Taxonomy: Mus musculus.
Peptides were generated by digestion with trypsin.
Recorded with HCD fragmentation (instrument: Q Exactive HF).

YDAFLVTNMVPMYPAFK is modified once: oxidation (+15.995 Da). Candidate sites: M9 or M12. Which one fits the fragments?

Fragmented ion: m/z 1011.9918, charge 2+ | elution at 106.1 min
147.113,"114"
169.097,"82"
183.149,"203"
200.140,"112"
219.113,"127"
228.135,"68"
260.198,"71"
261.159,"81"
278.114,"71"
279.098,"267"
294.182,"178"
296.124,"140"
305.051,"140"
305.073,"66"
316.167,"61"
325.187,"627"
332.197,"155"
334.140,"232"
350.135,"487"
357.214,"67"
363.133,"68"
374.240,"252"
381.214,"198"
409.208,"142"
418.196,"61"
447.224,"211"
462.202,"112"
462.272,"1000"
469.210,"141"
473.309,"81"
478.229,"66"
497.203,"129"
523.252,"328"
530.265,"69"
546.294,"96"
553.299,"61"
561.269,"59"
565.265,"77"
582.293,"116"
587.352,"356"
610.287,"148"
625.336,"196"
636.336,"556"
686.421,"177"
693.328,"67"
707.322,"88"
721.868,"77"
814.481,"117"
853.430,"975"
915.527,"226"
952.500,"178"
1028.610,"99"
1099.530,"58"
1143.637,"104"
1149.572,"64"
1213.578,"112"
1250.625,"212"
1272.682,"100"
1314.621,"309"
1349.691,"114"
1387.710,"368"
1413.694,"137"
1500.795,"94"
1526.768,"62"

The site is M9: YDAFLVTNM(+15.99)VPMYPAFK. With the modification on M9 there is a fit to y7 at 853.430 and y8 at 952.500; with it on M12 there is not.

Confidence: 99%
Explained peaks: y4 at 462.27; y7 at 853.43; b3 at 350.14; y11 at 1314.62; b2 at 279.10; int DAF at 334.14; y11-CH4SO at 1250.63; int DAFL at 447.22; y5 at 625.34; y8 at 952.50; y2 at 294.18; int AFL at 332.20; b5 at 610.29; a4 at 469.21; y12 at 1413.69; b4 at 497.20; a5 at 582.29; y1 at 147.11; y12-CH4SO at 1349.69; int VTNM(+15.99) at 462.20; y10 at 1213.58; int PMYPAF at 707.32; int TNM(+15.99) at 363.13; y10-CH4SO at 1149.57; y13 at 1526.77; int PAF at 316.17; y9 at 1099.53